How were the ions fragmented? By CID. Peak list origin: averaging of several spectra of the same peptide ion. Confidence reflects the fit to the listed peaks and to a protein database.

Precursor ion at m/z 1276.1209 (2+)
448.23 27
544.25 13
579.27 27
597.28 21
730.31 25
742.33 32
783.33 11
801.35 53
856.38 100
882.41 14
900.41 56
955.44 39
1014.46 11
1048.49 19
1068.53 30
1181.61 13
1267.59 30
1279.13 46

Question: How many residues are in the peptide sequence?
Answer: Peptide length = 23 residues.

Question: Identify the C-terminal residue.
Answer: It is lysine (K).

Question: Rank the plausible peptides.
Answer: {"DVLESADAVNNNQLLVNYMSDVK": "99%"}

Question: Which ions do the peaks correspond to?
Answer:
| m/z | ion |
|---|---|
| 856.38 | y7 |
| 900.41 | b9 |
| 801.35 | b8 |
| 955.44 | y8 |
| 742.33 | y6 |
| 1068.53 | y9 |
| 1267.59 | parent-NH3++ |
| 579.27 | y5 |
| 448.23 | y4 |
| 730.31 | b7 |
| 597.28 | b6-H2O |
| 882.41 | b9-H2O |
| 1181.61 | y10 |
| 544.25 | b5 |
| 783.33 | b8-H2O |
| 1014.46 | b10 |

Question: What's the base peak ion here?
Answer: m/z 856.38 is due to y7, that is, the last 7 residues (NYMSDVK), charge 1+.

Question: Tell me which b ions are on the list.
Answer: b5, b7, b8, b9 and b10.

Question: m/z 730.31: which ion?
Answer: The ion b7 gives the peak at m/z 730.31; it corresponds to the first 7 residues (DVLESAD), charge 1+.